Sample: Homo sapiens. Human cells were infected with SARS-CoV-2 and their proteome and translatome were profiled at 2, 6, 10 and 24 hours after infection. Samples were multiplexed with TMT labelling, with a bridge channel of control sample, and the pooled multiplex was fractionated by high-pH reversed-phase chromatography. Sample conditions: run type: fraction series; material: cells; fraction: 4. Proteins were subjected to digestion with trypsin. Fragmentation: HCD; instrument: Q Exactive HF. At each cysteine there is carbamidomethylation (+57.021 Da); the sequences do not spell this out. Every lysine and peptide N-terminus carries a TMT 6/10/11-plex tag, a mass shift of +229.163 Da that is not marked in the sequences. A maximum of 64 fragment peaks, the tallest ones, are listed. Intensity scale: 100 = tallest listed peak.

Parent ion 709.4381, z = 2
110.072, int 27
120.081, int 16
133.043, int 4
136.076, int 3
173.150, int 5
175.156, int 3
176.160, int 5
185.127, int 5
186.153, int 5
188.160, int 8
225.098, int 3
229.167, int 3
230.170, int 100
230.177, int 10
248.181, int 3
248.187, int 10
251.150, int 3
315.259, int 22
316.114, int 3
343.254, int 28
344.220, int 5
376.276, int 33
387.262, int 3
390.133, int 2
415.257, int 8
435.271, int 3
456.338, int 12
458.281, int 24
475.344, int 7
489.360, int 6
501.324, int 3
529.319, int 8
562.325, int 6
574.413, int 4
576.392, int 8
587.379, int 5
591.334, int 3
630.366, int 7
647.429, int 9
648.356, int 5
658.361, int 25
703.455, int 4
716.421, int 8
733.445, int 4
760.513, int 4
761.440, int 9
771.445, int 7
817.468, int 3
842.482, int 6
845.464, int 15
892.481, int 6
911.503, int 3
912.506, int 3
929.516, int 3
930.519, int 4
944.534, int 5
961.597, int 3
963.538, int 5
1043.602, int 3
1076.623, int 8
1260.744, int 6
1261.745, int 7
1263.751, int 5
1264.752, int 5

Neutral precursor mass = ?
By the relation M = (m/z − 1.00728) × 2, M is 1416.862 Da.

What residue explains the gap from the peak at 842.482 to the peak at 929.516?
They sit 87.034 apart, and that matches serine (S) (residue mass 87.032).

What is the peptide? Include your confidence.
IDAEIASLK
ID confidence: high, 99%

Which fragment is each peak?
230.170 -> cleaved tag | 315.259 -> a1 | 316.114 -> internal DAE | 343.254 -> b1 | 376.276 -> y1 | 458.281 -> b2 | 489.360 -> y2 | 501.324 -> a3 | 529.319 -> b3 | 576.392 -> y3 | 630.366 -> a4 | 647.429 -> y4 | 658.361 -> b4 | 760.513 -> y5 | 771.445 -> b5 | 842.482 -> b6 | 911.503 -> b7-H2O | 912.506 -> b7-H2O+i | 929.516 -> b7

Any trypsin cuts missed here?
Zero.

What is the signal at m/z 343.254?
Ion b1 is the peak at m/z 343.254: the first residue (I), charge 1+.

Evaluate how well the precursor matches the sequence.
The theoretical m/z is 709.4370, which gives an error of +1.6 ppm.

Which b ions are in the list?
b1, b2, b3, b4, b5, b6 and b7.